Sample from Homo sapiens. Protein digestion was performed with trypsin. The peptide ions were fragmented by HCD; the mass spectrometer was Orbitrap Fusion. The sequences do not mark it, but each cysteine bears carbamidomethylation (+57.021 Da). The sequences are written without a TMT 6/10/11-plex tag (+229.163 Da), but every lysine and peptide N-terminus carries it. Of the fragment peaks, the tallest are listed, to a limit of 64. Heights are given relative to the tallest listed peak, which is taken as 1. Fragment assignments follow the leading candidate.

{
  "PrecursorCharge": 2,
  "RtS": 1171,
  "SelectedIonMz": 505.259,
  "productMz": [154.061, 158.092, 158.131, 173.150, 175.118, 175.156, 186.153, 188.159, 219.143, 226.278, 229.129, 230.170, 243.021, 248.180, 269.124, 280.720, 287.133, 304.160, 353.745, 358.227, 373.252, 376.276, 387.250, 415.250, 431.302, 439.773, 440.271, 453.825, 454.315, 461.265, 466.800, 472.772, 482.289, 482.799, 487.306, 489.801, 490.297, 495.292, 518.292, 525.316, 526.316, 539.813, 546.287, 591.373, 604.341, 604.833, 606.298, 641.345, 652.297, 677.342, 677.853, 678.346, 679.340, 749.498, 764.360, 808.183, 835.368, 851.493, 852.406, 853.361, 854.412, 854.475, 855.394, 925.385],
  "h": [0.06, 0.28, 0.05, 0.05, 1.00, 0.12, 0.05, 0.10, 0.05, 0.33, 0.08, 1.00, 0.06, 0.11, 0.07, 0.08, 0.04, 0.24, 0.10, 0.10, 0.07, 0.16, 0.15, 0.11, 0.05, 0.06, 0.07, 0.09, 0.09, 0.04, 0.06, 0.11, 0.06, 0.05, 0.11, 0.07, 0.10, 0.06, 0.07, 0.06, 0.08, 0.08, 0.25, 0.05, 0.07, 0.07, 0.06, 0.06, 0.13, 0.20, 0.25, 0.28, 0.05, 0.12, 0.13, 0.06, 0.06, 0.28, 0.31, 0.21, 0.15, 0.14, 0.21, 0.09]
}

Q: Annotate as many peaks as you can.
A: y(1)+ +R at 175.118 | y(6)+ at 652.297 | b(1)+ +Q at 358.227 | b(2)+ +G at 415.250 | b(3)+ +M at 546.287 | b(4)+ +M at 677.342 | b(5)+ +S at 764.360 | y(1)-NH3+ at 158.092 | y(2)-NH3+ at 229.129 | a(2)+ at 387.250 | a(3)+ at 518.292 | intact tag at 230.170

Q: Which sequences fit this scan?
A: QGMMSAR, 0.95

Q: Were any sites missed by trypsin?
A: None were missed.